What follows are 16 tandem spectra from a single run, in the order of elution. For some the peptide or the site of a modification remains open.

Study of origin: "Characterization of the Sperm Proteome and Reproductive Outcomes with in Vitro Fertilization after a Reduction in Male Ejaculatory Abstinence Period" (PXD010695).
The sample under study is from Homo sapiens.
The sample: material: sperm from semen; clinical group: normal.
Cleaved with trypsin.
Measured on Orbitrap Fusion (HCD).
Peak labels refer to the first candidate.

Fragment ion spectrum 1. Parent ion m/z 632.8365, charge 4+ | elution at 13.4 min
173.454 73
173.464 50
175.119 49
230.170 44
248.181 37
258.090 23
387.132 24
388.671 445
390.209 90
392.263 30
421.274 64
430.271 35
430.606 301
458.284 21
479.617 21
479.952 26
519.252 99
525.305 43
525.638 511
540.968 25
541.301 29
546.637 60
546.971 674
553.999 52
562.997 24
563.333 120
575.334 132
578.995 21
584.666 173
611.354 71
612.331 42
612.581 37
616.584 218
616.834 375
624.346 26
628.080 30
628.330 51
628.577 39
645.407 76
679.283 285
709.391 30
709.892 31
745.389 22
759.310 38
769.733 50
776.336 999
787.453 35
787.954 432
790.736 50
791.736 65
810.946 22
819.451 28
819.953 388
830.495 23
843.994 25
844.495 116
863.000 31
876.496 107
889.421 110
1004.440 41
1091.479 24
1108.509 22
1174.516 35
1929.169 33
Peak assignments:
* 175.12 = y1
* 230.17 = intact tag
* 258.09 = PC(+57.02) internal
* 387.13 = PC(+57.02)E internal
* 388.67 = y6^2
* 390.21 = y3
* 392.26 = b4^3
* 430.61 = b5^3
* 479.62 = b6^3
* 479.95 = b6^3 iso1
* 519.25 = y4
* 546.97 = b8^3
* 584.67 = b9^3
* 616.58 = p-CH4SO^4
* 616.83 = p-CH4SO^4 iso1
* 628.08 = p-H2O^4
* 628.33 = p-NH3^4
* 628.58 = p-NH3^4 iso1
* 645.41 = b5^2
* 679.28 = y5
* 759.31 = y6-NH3
* 776.34 = y6
* 810.95 = b8-H2O^2
* 819.95 = b8^2
* 876.50 = b9^2
* 889.42 = y7
* 1004.44 = y8
* 1091.48 = y9
* 1174.52 = y10-CH4SO
Likeliest peptide: (+229.16)-K(+229.16)K(+229.16)TEDM(+15.99)SDLPC(+57.02)ESQR at M+1 (99%)

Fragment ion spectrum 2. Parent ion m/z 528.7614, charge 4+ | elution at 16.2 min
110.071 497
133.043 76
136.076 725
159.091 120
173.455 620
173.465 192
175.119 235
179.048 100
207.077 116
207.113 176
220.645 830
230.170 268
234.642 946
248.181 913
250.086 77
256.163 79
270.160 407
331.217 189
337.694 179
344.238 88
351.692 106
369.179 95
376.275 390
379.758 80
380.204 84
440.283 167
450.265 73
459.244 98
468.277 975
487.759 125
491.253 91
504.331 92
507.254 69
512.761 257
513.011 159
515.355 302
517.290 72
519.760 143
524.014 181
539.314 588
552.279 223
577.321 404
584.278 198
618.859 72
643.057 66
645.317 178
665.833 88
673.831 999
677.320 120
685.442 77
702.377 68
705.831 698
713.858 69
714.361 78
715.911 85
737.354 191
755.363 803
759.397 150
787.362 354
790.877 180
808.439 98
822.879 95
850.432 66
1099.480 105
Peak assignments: no assignments
Likeliest peptide: not identified

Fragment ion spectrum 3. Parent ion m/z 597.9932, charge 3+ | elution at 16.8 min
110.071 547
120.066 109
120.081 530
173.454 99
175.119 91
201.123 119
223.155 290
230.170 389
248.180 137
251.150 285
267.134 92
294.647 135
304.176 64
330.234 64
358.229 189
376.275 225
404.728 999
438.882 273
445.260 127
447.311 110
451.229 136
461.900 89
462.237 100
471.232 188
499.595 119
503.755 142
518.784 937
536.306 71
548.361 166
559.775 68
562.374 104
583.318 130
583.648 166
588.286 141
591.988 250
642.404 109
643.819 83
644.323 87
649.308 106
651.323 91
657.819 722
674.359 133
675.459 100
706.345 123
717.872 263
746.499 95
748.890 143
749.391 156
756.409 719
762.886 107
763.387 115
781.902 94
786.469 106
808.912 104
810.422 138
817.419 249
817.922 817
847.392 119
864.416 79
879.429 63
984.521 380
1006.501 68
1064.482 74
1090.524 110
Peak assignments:
* 110.07 = imm. H
* 230.17 = intact tag
* 330.23 = a1
* 358.23 = b1
* 376.28 = y1
* 445.26 = b2
* 447.31 = y2
* 462.24 = y6^2
* 518.78 = y7^2
* 548.36 = y3
* 591.99 = p-H2O^3
* 674.36 = y10^2
* 717.87 = y11^2
* 756.41 = b5
* 786.47 = y5
* 1006.50 = b7
* 1090.52 = b8-NH3
Likeliest peptide: (+229.16)-QSPVDIDTHTAK(+229.16) plus a sodium ion in place of a proton (+21.982 Da), site not determined (90%)

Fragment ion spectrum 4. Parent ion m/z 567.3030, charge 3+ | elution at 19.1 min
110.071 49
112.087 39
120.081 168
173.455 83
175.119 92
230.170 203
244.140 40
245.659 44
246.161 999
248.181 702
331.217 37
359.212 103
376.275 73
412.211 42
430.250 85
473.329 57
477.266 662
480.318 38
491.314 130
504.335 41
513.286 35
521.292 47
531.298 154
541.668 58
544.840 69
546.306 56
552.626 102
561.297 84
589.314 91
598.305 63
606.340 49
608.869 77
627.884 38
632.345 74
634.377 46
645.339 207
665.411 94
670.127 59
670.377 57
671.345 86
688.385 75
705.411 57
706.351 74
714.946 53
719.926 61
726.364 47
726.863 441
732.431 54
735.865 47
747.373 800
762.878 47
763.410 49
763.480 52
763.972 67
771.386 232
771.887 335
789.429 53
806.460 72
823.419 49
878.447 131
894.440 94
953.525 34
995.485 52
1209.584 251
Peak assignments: no assignments
Likeliest peptide: no peptide assigned

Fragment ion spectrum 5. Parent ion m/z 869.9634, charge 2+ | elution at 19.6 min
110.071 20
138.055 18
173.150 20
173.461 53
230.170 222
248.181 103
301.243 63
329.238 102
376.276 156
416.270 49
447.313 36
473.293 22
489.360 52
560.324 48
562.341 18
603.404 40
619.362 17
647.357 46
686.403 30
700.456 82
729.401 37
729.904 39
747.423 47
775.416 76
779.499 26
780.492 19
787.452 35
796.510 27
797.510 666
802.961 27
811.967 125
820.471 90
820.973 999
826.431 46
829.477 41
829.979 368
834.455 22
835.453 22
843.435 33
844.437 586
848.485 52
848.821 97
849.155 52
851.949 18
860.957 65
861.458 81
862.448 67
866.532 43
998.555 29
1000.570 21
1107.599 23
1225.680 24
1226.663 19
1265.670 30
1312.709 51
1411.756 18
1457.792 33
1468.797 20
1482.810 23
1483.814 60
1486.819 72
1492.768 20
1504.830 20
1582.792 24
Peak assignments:
* 230.17 = intact tag
* 301.24 = a1
* 329.24 = b1
* 376.28 = y1
* 416.27 = b2
* 473.29 = b3
* 489.36 = y2
* 560.32 = b4
* 603.40 = y3
* 619.36 = a5
* 647.36 = b5
* 700.46 = y4
* 747.42 = a6
* 775.42 = b6
* 797.51 = y5
* 820.97 = p-H3PO4^2
* 844.44 = b7-H3PO4
* 860.96 = p-H2O^2
* 861.46 = p-H2O^2 iso1
* 866.53 = y6-H3PO4
* 1225.68 = y10-H3PO4
* 1265.67 = b11-H3PO4
* 1312.71 = y11-H3PO4
Likeliest peptide: (+229.16)-VSGSSQS(+79.97)PPNLK(+229.16) (99%)

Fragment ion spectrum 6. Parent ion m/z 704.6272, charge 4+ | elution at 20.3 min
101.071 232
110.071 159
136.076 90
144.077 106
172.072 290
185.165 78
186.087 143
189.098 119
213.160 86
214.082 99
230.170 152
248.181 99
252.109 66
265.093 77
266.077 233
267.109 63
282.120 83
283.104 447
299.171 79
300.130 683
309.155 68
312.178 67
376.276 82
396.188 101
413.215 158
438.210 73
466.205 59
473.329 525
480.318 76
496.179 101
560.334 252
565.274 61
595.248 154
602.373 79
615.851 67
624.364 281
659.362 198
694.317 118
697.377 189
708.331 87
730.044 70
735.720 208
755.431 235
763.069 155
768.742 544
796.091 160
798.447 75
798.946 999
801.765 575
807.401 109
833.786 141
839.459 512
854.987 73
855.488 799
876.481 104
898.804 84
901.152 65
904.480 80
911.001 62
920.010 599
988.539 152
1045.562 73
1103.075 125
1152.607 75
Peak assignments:
* 101.07 = imm. Q
* 110.07 = imm. H
* 136.08 = imm. Y
* 144.08 = a2
* 172.07 = b2
* 185.17 = LV-CO internal
* 186.09 = GQ internal
* 213.16 = LV internal
* 230.17 = intact tag
* 252.11 = NH internal
* 267.11 = HE internal
* 282.12 = b3-H2O
* 283.10 = b3-NH3
* 299.17 = GQL internal
* 300.13 = b3
* 376.28 = y1
* 396.19 = b4-NH3
* 413.22 = b4
* 466.21 = VDNH internal
* 473.33 = y2
* 480.32 = y4^2
* 496.18 = DNHE internal
* 560.33 = y5^2
* 602.37 = y3
* 615.85 = y6-NH3^2
* 624.36 = y6^2
* 659.36 = y12^3
* 697.38 = y13^3
* 735.72 = y14^3
* 755.43 = y8^2
* 768.74 = y15^3
* 798.95 = y9^2
* 801.77 = y16^3
* 839.46 = y17^3
* 855.49 = y10^2
* 901.15 = y19^3
* 911.00 = y11-H2O^2
* 920.01 = y11^2
* 988.54 = y12^2
* 1045.56 = y13^2
* 1103.08 = y14^2
* 1152.61 = y15^2
Likeliest peptide: NGQLVVDNHEISVYQC(+57.02)K(+229.16)EPK(+229.16) (99%)

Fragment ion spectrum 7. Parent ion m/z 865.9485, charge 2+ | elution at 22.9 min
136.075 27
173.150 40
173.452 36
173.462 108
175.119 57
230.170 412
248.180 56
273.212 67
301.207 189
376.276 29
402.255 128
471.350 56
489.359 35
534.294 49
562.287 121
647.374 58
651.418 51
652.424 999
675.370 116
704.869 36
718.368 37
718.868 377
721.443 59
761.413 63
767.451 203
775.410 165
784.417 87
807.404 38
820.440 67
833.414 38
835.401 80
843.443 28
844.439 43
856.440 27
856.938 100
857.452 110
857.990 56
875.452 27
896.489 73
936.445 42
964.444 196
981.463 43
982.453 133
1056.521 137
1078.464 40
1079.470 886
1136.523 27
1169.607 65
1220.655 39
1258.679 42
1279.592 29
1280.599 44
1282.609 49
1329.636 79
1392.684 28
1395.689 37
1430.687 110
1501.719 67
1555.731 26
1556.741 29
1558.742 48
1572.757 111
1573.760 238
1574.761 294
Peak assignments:
* 136.08 = imm. Y
* 230.17 = intact tag
* 273.21 = a1
* 301.21 = b1
* 402.26 = b2
* 471.35 = K(+229.16)I internal
* 534.29 = a3
* 562.29 = b3
* 647.37 = a4
* 652.42 = y3
* 675.37 = b4
* 718.87 = b8^2
* 767.45 = y4
* 775.41 = b9^2
* 807.40 = a5
* 835.40 = b5
* 856.94 = p-H2O^2
* 896.49 = y5
* 936.45 = a6
* 964.44 = b6
* 1056.52 = y6
* 1079.47 = b7
* 1169.61 = y7
* 1329.64 = y8
* 1430.69 = y9
Likeliest peptide: (+229.16)-ATC(+57.02)LC(+57.02)EN(+0.98)K(+229.16)IY (99%)

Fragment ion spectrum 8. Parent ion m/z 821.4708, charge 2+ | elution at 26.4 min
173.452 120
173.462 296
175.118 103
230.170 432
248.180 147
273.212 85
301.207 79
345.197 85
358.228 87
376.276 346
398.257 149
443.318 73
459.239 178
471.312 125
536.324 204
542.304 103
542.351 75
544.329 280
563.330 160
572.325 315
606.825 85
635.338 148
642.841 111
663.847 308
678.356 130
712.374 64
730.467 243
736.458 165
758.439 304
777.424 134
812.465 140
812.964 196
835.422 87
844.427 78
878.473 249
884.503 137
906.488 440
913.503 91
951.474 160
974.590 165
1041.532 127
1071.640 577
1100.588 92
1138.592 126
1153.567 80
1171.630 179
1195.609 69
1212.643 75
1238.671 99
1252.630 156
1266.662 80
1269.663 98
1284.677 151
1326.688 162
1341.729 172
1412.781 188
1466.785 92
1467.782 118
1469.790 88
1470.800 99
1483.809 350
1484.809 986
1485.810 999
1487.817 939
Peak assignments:
* 230.17 = intact tag
* 273.21 = a1
* 301.21 = b1
* 358.23 = b2
* 376.28 = y1
* 443.32 = a3
* 471.31 = b3
* 542.35 = b4
* 736.46 = y4
* 812.47 = p-H2O^2
* 812.96 = p-NH3^2
* 906.49 = b7
* 1100.59 = y7
* 1171.63 = y8
* 1238.67 = a10
* 1266.66 = b10
* 1341.73 = y10
Likeliest peptide: (+229.16)-AGIALNDNFVK(+229.16) + a sodium ion in place of a proton (+21.982 Da) (site open) (90%)

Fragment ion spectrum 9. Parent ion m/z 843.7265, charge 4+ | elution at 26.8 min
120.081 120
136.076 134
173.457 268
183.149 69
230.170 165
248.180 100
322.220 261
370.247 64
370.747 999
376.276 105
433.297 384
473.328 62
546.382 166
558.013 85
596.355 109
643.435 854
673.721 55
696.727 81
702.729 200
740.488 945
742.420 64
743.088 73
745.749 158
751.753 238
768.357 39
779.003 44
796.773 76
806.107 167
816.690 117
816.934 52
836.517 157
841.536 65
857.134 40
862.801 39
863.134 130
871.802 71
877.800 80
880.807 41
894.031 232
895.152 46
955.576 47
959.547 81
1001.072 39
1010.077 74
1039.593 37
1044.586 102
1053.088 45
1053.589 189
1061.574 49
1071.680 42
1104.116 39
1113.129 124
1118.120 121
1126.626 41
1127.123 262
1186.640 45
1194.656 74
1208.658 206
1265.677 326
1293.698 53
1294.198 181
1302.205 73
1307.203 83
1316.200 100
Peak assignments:
* 120.08 = imm. F
* 136.08 = imm. Y
* 230.17 = intact tag
* 322.22 = y4^2
* 370.75 = y5^2
* 376.28 = y1
* 433.30 = y2
* 546.38 = y3
* 558.01 = b8^3
* 596.36 = b9^3
* 643.44 = y4
* 673.72 = b11^3
* 702.73 = b12^3
* 740.49 = y5
* 751.75 = b13^3
* 779.00 = b7^2
* 806.11 = b14^3
* 836.52 = b8^2
* 841.54 = y6
* 877.80 = b16^3
* 894.03 = b9^2
* 955.58 = y7
* 959.55 = b10^2
* 1001.07 = b11-H2O^2
* 1010.08 = b11^2
* 1044.59 = b12-H2O^2
* 1053.59 = b12^2
* 1071.68 = b5
* 1118.12 = b13-H2O^2
* 1127.12 = b13^2
* 1208.66 = b14^2
* 1265.68 = b15^2
* 1307.20 = b16-H2O^2
* 1316.20 = b16^2
Likeliest peptide: (+229.16)-LK(+229.16)EIEK(+229.16)QDDMTSFYNTPPLGK(+229.16) at M+1 (99%)

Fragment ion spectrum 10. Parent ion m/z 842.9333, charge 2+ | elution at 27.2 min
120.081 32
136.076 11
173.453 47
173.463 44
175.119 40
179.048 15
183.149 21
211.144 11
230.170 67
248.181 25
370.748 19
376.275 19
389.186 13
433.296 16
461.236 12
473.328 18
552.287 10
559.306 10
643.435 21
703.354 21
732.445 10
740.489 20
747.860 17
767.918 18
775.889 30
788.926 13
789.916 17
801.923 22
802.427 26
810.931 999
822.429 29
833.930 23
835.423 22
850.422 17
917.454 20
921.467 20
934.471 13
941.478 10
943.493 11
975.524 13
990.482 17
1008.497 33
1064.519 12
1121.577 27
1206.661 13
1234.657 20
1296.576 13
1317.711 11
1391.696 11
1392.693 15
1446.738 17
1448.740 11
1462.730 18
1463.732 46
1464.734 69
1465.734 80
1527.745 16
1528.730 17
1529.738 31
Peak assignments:
* 120.08 = imm. F
* 175.12 = y1
* 230.17 = intact tag
* 559.31 = b5
* 703.35 = b7
* 810.93 = p-CH4SO^2
* 822.43 = a8
* 833.93 = p-H2O^2
* 835.42 = y7
* 850.42 = b8
* 921.47 = b9
* 975.52 = y9-CH4SO
* 990.48 = b10-H2O
* 1008.50 = b10
* 1121.58 = b11
* 1206.66 = a12
* 1234.66 = b12
* 1446.74 = b14-CH4SO
Likeliest peptide: (+229.16)-GGGTGSGFASLLM(+15.99)ER (85%)

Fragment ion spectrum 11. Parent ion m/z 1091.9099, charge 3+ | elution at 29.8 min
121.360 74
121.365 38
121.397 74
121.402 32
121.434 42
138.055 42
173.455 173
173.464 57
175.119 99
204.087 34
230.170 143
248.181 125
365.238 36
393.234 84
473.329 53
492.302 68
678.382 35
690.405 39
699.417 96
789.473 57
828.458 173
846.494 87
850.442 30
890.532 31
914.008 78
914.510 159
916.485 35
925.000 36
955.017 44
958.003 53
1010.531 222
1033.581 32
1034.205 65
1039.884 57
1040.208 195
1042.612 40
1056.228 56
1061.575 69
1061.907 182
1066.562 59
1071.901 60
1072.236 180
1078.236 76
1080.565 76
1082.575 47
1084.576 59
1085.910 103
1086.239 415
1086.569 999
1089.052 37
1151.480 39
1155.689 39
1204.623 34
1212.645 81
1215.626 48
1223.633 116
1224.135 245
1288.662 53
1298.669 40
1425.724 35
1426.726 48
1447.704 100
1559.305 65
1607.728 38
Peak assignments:
* 175.12 = y1
* 230.17 = intact tag
* 365.24 = a1
* 393.23 = b1
* 492.30 = b2
* 678.38 = b3
* 699.42 = y6
* 828.46 = y7
* 890.53 = b5
* 916.49 = y13-NH3^2
* 925.00 = y13^2
* 1085.91 = p-H2O^3
* 1086.24 = p-NH3^3
* 1086.57 = p-NH3^3 iso1
* 1223.63 = b15^2
* 1224.14 = b15^2 iso1
* 1298.67 = y19^2
* 1425.72 = b9
* 1426.73 = b9 iso1
Likeliest peptide: (+229.16)-YVWLVYEQDRPLK(+229.16)C(+57.02)DEPILSNR plus a sodium ion in place of a proton (+21.982 Da), site not determined (40%)

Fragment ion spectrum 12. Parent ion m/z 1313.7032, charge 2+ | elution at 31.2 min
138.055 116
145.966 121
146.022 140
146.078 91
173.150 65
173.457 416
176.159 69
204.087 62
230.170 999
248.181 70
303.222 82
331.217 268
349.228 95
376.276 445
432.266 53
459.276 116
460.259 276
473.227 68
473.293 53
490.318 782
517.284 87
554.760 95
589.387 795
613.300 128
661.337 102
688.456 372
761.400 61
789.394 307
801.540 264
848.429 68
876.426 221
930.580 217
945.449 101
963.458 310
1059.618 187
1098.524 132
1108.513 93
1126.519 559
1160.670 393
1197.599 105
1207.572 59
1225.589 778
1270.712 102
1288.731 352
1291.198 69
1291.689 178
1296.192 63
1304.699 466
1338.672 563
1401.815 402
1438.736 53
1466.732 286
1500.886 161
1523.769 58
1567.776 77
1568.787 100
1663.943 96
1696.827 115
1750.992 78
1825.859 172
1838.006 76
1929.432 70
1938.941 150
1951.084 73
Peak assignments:
* 230.17 = intact tag
* 303.22 = a1
* 331.22 = b1
* 376.28 = y1
* 432.27 = a2
* 460.26 = b2
* 473.23 = TEEL internal
* 473.29 = y2-NH3
* 490.32 = y2
* 517.28 = b3
* 589.39 = y3
* 661.34 = b5
* 688.46 = y4
* 761.40 = a6
* 789.39 = b6
* 801.54 = y5
* 848.43 = a7
* 876.43 = b7
* 930.58 = y6
* 945.45 = b8-H2O
* 963.46 = b8
* 1059.62 = y7
* 1098.52 = a9
* 1108.51 = b9-H2O
* 1126.52 = b9
* 1160.67 = y8
* 1197.60 = a10
* 1207.57 = b10-H2O
* 1225.59 = b10
* 1270.71 = y9-H2O
* 1288.73 = y9
* 1304.70 = p-H2O^2
* 1338.67 = b11
* 1401.82 = y10
* 1438.74 = a12
* 1466.73 = b12
* 1500.89 = y11
* 1567.78 = b13
* 1568.79 = b13 iso1
* 1663.94 = y12
* 1696.83 = b14
* 1750.99 = y13
* 1825.86 = b15
* 1838.01 = y14
* 1938.94 = b16
Likeliest peptide: (+229.16)-TQ(+0.98)GGSQSSYVLQTEELVVNK(+229.16) (98%)

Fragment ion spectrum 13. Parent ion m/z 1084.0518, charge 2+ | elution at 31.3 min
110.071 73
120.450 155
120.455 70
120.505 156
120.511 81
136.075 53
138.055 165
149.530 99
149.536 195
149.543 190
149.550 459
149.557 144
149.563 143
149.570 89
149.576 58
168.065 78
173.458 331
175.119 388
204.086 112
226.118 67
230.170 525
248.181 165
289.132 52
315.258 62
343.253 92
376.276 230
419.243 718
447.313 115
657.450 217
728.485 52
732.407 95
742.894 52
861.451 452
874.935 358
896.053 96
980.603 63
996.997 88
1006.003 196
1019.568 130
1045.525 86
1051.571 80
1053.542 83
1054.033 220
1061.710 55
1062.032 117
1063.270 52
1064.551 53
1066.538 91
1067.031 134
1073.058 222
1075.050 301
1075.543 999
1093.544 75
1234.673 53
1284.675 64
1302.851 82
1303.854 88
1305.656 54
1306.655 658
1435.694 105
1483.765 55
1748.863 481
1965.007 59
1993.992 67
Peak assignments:
* 175.12 = y1
* 230.17 = intact tag
* 289.13 = y2-NH3
* 315.26 = a1
* 343.25 = b1
* 419.24 = y3
* 732.41 = y6
* 861.45 = y7
* 1053.54 = b7-NH3
* 1075.05 = p-H2O^2
* 1075.54 = p-NH3^2
* 1306.66 = b9
* 1435.69 = b10
* 1748.86 = b13
Likeliest peptide: (+229.16)-LQQTQNQVDEVVDIMR with a sodium ion in place of a proton (+21.982 Da) (unlocalised) (40%)

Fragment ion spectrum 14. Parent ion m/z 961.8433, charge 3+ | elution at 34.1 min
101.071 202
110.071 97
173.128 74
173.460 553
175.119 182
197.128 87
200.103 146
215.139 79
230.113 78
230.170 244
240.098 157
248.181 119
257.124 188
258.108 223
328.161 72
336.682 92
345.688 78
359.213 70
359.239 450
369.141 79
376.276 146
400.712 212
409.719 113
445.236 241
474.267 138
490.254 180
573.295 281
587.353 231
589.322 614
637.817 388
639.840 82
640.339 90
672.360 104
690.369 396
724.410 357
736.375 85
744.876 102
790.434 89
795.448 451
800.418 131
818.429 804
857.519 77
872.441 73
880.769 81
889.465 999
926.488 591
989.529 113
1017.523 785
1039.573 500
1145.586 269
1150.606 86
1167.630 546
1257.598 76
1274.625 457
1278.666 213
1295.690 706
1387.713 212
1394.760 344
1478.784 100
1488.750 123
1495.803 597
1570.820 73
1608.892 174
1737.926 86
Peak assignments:
* 101.07 = imm. Q
* 110.07 = imm. H
* 175.12 = y1
* 197.13 = IT-H2O internal
* 200.10 = QA internal
* 215.14 = IT internal
* 230.11 = TQ internal
* 230.17 = intact tag
* 240.10 = QE-H2O internal
* 257.12 = QQ internal
* 258.11 = QE internal
* 328.16 = QAQ internal
* 359.21 = b1
* 359.24 = y3
* 474.27 = y4
* 490.25 = b2
* 587.35 = y5
* 589.32 = b3
* 639.84 = y11-NH3^2
* 640.34 = y11-NH3^2 iso1
* 672.36 = b4-H2O
* 690.37 = b4
* 724.41 = y6
* 790.43 = a5
* 795.45 = y7
* 800.42 = b5-H2O
* 818.43 = b5
* 872.44 = b6-NH3
* 889.47 = b6
* 926.49 = y8
* 989.53 = a7
* 1017.52 = b7
* 1039.57 = y9
* 1145.59 = b8
* 1150.61 = y10-NH3
* 1167.63 = y10
* 1257.60 = b9-NH3
* 1274.63 = b9
* 1278.67 = y11-NH3
* 1295.69 = y11
* 1387.71 = b10
* 1394.76 = y12
* 1478.78 = y13-NH3
* 1488.75 = b11
* 1495.80 = y13
* 1608.89 = y14
* 1737.93 = y15
Likeliest peptide: (+229.16)-EMVTQAQQEITVQQLMAHLDAIR at M+1 (99%)

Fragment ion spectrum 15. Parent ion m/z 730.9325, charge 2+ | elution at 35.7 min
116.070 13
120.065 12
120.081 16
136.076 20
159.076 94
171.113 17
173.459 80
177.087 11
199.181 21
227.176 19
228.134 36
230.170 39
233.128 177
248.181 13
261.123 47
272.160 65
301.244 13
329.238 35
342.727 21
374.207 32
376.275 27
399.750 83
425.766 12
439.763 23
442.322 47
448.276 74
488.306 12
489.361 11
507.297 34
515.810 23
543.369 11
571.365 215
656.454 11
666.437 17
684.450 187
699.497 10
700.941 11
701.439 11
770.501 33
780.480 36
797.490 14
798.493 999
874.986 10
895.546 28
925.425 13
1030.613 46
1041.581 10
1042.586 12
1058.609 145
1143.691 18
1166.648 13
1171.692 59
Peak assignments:
* 120.07 = y1
* 136.08 = imm. Y
* 159.08 = y2-H2O
* 171.11 = LG internal
* 177.09 = y2
* 199.18 = LL-CO internal
* 227.18 = LL internal
* 228.13 = IN internal
* 230.17 = intact tag
* 233.13 = PY-CO internal
* 261.12 = PY internal
* 272.16 = y3-H2O
* 301.24 = a1
* 329.24 = b1
* 374.21 = PYL internal
* 442.32 = b2
* 543.37 = a3
* 571.37 = b3
* 656.45 = a4
* 666.44 = b4-H2O
* 684.45 = b4
* 770.50 = a5
* 780.48 = b5-H2O
* 798.49 = b5
* 895.55 = b6
* 1030.61 = a7
* 1041.58 = b7-NH3
* 1042.59 = b7-NH3 iso1
* 1058.61 = b7
* 1143.69 = a8
* 1171.69 = b8
Likeliest peptide: (+229.16)-VIEINPYLLGT (99%)

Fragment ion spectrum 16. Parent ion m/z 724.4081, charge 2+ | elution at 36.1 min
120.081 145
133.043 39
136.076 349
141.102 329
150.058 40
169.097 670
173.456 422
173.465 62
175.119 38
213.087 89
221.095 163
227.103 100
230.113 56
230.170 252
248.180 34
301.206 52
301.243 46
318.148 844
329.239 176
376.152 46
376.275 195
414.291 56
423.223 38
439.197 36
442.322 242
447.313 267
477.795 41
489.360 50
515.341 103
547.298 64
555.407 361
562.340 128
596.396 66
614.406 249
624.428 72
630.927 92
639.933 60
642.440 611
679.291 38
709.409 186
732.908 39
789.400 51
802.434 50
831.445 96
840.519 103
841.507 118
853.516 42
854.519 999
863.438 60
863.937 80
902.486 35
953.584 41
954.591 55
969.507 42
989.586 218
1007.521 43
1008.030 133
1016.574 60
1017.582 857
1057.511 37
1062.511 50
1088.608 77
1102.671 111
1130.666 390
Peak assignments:
* 136.08 = imm. Y
* 141.10 = PA-CO internal
* 150.06 = y1
* 169.10 = PA internal
* 213.09 = PD internal
* 221.10 = y2
* 230.17 = intact tag
* 301.24 = a1
* 318.15 = y3
* 329.24 = b1
* 376.15 = PDY internal
* 442.32 = b2
* 555.41 = b3
* 624.43 = b4-H2O
* 642.44 = b4
* 854.52 = b6
* 989.59 = a7
* 1017.58 = b7
* 1102.67 = a8
* 1130.67 = b8
Likeliest peptide: (+229.16)-VLLSPDYLPAM (99%)